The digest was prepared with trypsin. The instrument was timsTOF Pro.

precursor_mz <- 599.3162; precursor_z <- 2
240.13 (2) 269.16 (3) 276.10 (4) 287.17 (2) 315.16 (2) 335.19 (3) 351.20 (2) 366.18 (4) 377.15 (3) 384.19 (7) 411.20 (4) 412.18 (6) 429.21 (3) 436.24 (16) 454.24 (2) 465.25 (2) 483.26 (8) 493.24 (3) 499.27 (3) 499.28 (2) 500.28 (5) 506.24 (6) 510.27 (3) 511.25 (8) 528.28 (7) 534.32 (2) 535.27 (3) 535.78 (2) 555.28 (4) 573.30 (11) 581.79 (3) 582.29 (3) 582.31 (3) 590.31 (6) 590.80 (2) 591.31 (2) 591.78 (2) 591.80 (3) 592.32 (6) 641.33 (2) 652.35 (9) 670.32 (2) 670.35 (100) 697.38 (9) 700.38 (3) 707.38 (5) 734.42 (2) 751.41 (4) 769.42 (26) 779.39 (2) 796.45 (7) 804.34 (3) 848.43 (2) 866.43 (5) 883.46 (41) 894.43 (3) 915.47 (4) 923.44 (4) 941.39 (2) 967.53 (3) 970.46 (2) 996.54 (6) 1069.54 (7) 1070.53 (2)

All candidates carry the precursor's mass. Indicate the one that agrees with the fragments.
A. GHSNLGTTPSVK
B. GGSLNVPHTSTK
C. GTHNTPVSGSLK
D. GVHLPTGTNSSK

Answer: B
Counting the matched b and y ions gives 0 for A, 10 for B, 0 for C and 0 for D.

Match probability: 99%
Labelled peaks:
a4	287.17
b4	315.16
y3	335.19
b5-H2O	411.20
b5-NH3	412.18
b5	429.21
y4	436.24
a6	500.28
b6-H2O	510.27
b6-NH3	511.25
b6	528.28
y5-H2O	555.28
y5	573.30
precursor-H2O++	590.31
precursor-NH3++	590.80
precursor-NH3++ isotope	591.31
y6-H2O	652.35
y6	670.35
y7-H2O	751.41
y7	769.42
y8-NH3	866.43
y8	883.46
y9	996.54